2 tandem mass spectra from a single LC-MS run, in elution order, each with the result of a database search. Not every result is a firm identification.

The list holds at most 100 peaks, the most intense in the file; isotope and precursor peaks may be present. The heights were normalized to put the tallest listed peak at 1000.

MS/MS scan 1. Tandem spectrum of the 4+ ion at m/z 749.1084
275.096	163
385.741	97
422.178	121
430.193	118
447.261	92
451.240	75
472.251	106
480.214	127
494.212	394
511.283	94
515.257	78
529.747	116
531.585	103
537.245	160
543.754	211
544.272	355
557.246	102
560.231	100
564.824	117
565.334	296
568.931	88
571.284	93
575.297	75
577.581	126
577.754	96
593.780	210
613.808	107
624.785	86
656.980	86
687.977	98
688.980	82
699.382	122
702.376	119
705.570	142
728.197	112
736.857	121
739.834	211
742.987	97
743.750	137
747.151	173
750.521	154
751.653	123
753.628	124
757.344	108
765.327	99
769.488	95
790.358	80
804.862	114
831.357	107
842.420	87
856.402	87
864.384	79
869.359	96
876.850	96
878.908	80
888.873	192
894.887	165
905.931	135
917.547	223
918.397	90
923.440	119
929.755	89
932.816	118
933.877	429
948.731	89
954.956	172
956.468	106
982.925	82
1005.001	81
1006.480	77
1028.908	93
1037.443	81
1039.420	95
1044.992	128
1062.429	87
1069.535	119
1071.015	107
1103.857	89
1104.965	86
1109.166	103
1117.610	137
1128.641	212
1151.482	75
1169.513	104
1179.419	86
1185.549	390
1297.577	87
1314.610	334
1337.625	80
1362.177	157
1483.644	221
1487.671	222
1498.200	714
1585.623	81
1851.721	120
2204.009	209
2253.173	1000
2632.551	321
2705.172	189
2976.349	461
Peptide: KEEYGHNEVVEYDC(+57.02)NPNFIINGPKK
Probability: 0.90
Modifications: carbamidomethylation on C14
Molecular formula: C132H197N35O43S
Calculated mass: 2992.4025 Da
Error: +0.7 ppm
Explained intensity: 15%
Cleavages seen: 9 of 24
Residues the ladder does not order: K1-E8, Y12-C14, P16-N17, I20-K25
Assigned peaks: y7 = 769.49, b8^2 = 494.21, b9^2 = 543.75, b10 = 1185.55, b11 = 1314.61, b14^2 = 876.85, b15^2 = 933.88, b17^2 = 1039.42, b19^2 = 1169.51, b11-17 = 1297.58

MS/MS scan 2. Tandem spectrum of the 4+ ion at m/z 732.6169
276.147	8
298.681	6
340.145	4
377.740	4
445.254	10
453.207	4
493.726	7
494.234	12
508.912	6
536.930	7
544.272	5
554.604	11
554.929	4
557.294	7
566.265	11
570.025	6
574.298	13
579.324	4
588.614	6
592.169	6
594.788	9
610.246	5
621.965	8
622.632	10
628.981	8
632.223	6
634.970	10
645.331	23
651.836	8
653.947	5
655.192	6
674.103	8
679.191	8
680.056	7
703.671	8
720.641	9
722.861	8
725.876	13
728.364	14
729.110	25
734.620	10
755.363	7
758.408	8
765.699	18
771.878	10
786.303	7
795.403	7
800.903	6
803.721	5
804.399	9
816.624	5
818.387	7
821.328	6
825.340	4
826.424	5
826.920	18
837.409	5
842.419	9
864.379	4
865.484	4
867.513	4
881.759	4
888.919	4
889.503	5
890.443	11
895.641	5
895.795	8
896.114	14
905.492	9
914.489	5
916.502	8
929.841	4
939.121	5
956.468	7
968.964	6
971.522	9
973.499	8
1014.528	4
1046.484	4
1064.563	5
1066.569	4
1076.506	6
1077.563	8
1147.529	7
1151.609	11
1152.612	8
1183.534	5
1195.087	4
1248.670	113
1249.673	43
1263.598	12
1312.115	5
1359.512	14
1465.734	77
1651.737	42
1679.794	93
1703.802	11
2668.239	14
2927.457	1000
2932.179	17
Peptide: SRPVRDC(+57.02)DDVLQTHPSGTQSGIFNIK
Probability: 0.60
Assigned peaks: y10 = 1064.56, y11 = 1151.61, y12 = 1248.67, y18^2 = 971.52, b5^2 = 298.68, b8^2 = 493.73, b13^2 = 771.88, b14 = 1679.79, b15^2 = 888.92, b16^3 = 621.97, b21^2 = 1147.53, b24 = 2668.24, y17-17^2 = 905.49, b10-17 = 1183.53, b22-18^2 = 1195.09, p-17^4 = 728.36, p = 2927.46, y11 iso1 = 1152.61, y12 iso1 = 1249.67

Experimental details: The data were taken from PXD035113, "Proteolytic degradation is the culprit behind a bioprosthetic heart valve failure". The sample was sourced from Homo sapiens. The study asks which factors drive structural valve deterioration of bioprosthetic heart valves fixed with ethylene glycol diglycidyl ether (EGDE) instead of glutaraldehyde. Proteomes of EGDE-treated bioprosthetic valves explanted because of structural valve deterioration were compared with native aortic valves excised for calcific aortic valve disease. Enzyme: trypsin. The instrument in this experiment was maXis.